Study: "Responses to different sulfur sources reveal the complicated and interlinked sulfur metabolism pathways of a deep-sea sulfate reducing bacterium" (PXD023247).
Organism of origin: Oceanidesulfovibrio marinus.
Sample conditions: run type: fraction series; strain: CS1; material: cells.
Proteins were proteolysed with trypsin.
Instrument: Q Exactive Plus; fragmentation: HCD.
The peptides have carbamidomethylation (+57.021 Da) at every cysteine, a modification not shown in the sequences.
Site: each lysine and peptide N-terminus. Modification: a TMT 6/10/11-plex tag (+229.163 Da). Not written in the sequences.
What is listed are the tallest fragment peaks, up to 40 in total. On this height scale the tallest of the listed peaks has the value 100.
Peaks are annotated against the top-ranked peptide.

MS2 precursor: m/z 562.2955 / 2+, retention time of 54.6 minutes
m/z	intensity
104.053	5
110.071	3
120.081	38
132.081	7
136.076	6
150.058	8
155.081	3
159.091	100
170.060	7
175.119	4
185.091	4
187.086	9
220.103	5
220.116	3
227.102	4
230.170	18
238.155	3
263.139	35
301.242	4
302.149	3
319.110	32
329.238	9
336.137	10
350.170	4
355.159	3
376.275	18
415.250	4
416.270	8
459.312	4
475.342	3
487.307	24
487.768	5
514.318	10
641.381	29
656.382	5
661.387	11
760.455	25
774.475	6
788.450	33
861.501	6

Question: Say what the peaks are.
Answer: 104.053 M immonium, 120.081 F immonium, 150.058 y1, 155.081 int(PG), 159.091 W immonium, 230.170 cleaved tag, 301.242 a1, 302.149 int(PGF), 329.238 b1, 336.137 y2, 416.270 b2, 459.312 a3, 487.307 b3, 641.381 b5, 760.455 a6, 788.450 b6

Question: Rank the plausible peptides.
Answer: VSAPGFWM (99%)